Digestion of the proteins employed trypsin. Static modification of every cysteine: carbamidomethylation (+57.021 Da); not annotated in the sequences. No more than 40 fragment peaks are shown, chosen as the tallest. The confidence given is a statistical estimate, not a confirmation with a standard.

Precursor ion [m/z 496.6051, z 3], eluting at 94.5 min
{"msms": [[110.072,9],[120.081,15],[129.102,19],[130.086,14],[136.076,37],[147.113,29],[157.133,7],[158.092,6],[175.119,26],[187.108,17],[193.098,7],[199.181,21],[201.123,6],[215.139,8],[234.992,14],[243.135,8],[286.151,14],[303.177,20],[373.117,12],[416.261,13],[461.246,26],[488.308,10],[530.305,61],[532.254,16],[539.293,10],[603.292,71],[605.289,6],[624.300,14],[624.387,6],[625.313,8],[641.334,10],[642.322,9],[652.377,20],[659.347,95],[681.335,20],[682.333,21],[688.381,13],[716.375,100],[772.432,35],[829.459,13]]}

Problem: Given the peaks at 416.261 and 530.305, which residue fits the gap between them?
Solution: Peak-to-peak difference 114.044; matches asparagine (N), residue mass 114.043.

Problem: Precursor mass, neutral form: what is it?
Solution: 1486.793 Da, obtained as 3 × (m/z − 1.00728).

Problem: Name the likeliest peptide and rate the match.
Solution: M(ox)REVALIENIQR (confidence 99%)

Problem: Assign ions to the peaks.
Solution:
716.375,b6
659.347,y5
603.292,b5
530.305,y4
772.432,y6
175.119,y1
652.377,b6-CH4SO
303.177,y2
532.254,b4
286.151,y2-NH3
688.381,a6
416.261,y3
829.459,b7
539.293,b5-CH4SO
641.334,y5-H2O
642.322,y5-NH3
243.135,internal-IE
215.139,internal-IE-CO
158.092,y1-NH3